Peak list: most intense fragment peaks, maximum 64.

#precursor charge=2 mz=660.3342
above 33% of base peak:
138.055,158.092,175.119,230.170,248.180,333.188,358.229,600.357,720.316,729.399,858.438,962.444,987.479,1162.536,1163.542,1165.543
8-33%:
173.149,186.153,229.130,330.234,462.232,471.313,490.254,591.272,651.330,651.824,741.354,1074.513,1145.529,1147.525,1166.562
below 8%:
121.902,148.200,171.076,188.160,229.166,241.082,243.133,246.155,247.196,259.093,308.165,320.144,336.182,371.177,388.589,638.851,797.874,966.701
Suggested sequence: (tmt)-QLEEEESAR
Match probability: 0.99
Alternatives: none
Molecular formula: C51[13C]4H91N14[15N]O22 | Monoisotopic mass: 1318.6568 Da | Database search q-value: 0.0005 | Protein match: Myosin-9 (MYH9, P35579) | Residues: 951-959 | Measured neutral mass: 1318.654 Da | Peptide ends: one end was not made by the enzyme | Order not shown by the fragments: none
Assigned peaks: 175.12 -> y1; 230.17 -> whole tag; 358.23 -> b1; 858.44 -> b5; 600.36 -> b3; 333.19 -> y3; 729.40 -> b4; 962.44 -> y8; 987.48 -> b6; 158.09 -> y1-NH3; 720.32 -> y6; 471.31 -> b2; 462.23 -> y4; 1074.51 -> b7; 651.82 -> parent-NH3 2+; 330.23 -> a1; 591.27 -> y5; 229.13 -> y2-NH3; 651.33 -> parent-H2O 2+; 241.08 -> EE-H2O internal; 259.09 -> EE internal; 243.13 -> LE internal; 246.16 -> y2

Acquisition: Organism of origin: Homo sapiens. The peptides come from proteins digested with trypsin. Spectra from Q Exactive, fragmentation method HCD.